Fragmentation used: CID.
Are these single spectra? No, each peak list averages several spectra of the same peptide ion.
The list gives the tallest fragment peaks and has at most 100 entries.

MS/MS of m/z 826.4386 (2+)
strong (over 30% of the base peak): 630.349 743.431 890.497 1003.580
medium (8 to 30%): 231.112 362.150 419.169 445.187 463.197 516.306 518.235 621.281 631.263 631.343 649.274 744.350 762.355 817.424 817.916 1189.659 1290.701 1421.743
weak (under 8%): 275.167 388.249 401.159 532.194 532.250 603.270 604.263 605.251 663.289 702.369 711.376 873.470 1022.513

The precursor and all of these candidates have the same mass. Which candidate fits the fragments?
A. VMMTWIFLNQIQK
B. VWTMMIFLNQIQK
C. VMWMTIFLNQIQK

Candidate A.

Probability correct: 99%
Fragment assignments:
b2 231.112
y2 275.167
b3 362.150
y3 388.249
internal-MTW-H2O 401.159
internal-MTW 419.169
b4-H2O 445.187
b4 463.197
y4 516.306
internal-MTWI 532.250
a5 621.281
y5 630.349
b5-H2O 631.263
y5 M+1 631.343
b5 649.274
y11-H2O++ 702.369
y11++ 711.376
y6 743.431
b6-H2O 744.350
b6 762.355
precursor-H2O++ 817.424
precursor-NH3++ 817.916
y7-NH3 873.470
y7 890.497
y8 1003.580
b8 1022.513
y9 1189.659
y10 1290.701
y11 1421.743